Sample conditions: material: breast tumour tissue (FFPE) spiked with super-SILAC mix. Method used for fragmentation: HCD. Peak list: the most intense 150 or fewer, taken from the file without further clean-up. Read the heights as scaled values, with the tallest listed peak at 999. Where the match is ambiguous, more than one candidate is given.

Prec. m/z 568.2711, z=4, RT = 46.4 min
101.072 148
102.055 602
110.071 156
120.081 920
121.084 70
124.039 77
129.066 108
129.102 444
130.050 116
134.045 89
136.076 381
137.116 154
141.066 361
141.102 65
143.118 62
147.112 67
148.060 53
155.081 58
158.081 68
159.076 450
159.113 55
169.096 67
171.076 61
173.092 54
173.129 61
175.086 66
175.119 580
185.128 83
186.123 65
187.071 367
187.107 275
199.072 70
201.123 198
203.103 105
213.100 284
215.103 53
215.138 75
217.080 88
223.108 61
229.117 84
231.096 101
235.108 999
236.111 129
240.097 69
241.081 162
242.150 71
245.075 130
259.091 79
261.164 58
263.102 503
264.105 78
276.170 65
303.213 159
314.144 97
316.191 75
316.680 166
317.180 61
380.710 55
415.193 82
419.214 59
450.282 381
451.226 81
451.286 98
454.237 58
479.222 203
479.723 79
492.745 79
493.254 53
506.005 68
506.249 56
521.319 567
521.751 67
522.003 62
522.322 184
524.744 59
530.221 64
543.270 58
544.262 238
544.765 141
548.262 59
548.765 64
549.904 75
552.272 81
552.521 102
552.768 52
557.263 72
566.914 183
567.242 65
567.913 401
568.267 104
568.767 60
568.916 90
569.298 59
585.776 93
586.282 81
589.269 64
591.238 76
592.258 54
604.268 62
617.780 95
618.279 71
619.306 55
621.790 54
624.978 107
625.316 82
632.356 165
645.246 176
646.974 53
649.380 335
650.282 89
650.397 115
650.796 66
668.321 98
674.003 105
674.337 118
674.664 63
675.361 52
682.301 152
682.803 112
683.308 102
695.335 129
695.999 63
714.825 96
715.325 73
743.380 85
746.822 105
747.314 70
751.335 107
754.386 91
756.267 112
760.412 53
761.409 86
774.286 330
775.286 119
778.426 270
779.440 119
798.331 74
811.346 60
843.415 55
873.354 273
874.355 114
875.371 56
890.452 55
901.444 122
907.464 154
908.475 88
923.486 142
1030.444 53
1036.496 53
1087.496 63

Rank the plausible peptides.
GEFGKRPAEDM[+15.9949]EEEQAFKR [secure, 99%]

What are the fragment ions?
101.072 is immonium Q, 102.055 is immonium E, 120.081 is immonium F, 121.084 is immonium F iso1, 159.076 is a2, 175.119 is y1, 187.071 is b2, 261.164 is y4++, 303.213 is y2, 316.680 is y5-NH3++, 317.180 is y5-NH3++ iso1, 380.710 is y6-H2O++, 450.282 is y3, 451.286 is y3 iso1, 454.237 is y7++, 521.319 is y4, 521.751 is y17++++, 522.003 is y17++++ iso1, 522.322 is y4 iso1, 544.262 is b10++, 544.765 is b10++ iso1, 552.272 is precursor-CH4SO++++, 552.521 is precursor-CH4SO++++ iso1, 552.768 is precursor-CH4SO++++ iso2, 568.267 is precursor++++, 617.780 is b11++, 618.279 is b11++ iso1, 632.356 is y5-NH3, 649.380 is y5, 675.361 is b6, 682.301 is b12++, 682.803 is b12++ iso1, 683.308 is b12++ iso2, 695.335 is y17+++, 746.822 is b13++, 760.412 is y6-H2O, 778.426 is y6, 811.346 is b14++, 875.371 is b15++, 907.464 is y7, 908.475 is y7 iso1